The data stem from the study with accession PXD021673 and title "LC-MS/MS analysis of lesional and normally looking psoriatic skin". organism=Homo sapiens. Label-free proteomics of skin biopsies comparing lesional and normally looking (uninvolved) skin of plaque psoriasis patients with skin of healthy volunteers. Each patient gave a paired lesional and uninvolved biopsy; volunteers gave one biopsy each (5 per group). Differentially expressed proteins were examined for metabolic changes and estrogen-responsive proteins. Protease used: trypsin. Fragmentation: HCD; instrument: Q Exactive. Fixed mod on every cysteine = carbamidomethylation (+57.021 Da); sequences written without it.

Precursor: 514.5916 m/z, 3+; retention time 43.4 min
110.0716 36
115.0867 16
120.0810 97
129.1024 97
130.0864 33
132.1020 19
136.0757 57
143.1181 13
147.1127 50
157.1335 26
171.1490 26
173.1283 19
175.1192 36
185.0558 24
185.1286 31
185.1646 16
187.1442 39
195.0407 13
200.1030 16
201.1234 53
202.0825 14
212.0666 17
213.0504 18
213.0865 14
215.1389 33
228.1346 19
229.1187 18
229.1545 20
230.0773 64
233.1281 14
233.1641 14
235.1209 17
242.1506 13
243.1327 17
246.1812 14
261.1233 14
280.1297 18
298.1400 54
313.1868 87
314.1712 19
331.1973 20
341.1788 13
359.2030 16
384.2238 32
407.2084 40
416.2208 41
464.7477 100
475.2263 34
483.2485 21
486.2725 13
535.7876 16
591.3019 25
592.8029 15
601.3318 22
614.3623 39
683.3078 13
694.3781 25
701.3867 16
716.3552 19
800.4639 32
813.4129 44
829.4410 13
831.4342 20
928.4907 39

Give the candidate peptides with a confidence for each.
DNLEAAPHDIGYVK
Match probability: 99%

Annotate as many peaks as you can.
110.0716 (imm(H)), 129.1024 (y1-H2O), 130.0864 (y1-NH3), 136.0757 (imm(Y)), 147.1127 (y1), 202.0825 (a2), 212.0666 (b2-H2O), 213.0504 (b2-NH3), 229.1545 (y2-NH3), 230.0773 (b2), 246.1812 (y2), 314.1712 (LEA internal), 416.2208 (y7++), 464.7477 (y8++), 535.7876 (y10++), 591.3019 (y11-H2O++), 694.3781 (y6), 831.4342 (y7), 928.4907 (y8)